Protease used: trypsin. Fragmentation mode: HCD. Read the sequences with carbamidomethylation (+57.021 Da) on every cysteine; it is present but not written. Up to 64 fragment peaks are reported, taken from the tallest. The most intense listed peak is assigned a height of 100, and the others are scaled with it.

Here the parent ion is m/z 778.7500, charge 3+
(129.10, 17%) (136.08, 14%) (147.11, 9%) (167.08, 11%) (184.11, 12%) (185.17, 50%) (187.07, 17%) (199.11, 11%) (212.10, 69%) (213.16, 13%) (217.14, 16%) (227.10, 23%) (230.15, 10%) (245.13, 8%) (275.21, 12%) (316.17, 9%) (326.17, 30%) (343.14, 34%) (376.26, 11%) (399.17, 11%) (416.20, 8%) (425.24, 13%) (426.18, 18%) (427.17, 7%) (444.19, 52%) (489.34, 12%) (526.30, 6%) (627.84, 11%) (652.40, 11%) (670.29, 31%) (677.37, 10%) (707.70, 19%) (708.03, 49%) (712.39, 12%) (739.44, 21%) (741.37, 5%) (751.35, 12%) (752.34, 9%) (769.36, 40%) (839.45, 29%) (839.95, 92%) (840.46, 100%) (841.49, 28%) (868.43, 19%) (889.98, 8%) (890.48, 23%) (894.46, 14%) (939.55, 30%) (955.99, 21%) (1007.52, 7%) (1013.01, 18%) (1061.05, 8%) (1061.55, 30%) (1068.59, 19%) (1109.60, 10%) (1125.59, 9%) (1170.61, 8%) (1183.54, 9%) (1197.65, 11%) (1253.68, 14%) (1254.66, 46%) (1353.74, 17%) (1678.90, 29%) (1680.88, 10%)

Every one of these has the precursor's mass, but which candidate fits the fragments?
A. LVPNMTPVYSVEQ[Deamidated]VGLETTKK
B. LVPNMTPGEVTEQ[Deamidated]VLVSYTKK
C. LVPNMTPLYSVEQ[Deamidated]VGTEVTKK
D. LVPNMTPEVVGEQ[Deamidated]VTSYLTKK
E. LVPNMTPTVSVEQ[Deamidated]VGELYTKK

(D)
Count of matched b and y ions: 10 for A, 10 for B, 10 for C, 20 for D and 11 for E.

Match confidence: secure, 99%
Peak labels: {"y1": 147.11, "y2": 275.21, "y3": 376.26, "y4": 489.34, "y5": 652.40, "y6": 739.44, "y8": 939.55, "y9": 1068.59, "y10": 1197.65, "y11": 1254.66, "y11++": 627.84, "y12": 1353.74, "y12++": 677.37, "y15": 1678.90, "y15++": 839.95, "y16++": 890.48, "y17++": 955.99, "y18++": 1013.01, "y19++": 1061.55, "y19+++": 708.03, "b2": 213.16, "y1-H2O": 129.10, "a2": 185.17, "internal-PEV": 326.17, "internal-PNM": 343.14, "internal-PEVV": 425.24, "internal-PNMT": 444.19, "internal-PNMTPE": 670.29, "imm(Y)": 136.08}